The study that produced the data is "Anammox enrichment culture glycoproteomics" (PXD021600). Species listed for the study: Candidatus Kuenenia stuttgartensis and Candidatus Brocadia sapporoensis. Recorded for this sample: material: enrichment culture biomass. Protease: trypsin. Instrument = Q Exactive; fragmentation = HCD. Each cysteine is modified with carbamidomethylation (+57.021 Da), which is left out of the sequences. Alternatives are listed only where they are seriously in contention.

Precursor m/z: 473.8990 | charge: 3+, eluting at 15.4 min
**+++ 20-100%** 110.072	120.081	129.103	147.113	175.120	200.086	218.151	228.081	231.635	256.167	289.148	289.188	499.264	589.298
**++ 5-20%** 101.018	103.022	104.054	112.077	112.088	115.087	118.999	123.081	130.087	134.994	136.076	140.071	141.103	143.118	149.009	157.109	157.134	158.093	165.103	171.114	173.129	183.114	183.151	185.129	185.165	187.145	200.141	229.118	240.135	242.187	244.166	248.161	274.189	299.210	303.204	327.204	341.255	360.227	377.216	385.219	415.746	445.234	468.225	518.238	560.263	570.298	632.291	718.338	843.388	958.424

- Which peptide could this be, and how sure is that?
  RIDNASADDMRR, very strong, 99%

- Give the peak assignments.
  104.054 is imm(M); 112.088 is imm(R-NH3); 157.109 is y1-H2O; 158.093 is y1-NH3; 175.120 is y1; 231.635 is y3++; 289.148 is y4++; 385.219 is b3; 445.234 is y3-NH3; 468.225 is parent-NH3+++; 499.264 is b4; 518.238 is y9++; 560.263 is y4-NH3; 570.298 is b5; 632.291 is y11++; 843.388 is b8; 958.424 is b9

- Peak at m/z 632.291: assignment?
  The annotation at m/z 632.291 is y11++, which stands for the last 11 residues (IDNASADDMRR), charge 2+.

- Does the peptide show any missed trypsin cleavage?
  2 missed, following R1 and R11.

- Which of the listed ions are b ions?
  b3, b4, b5, b8 and b9.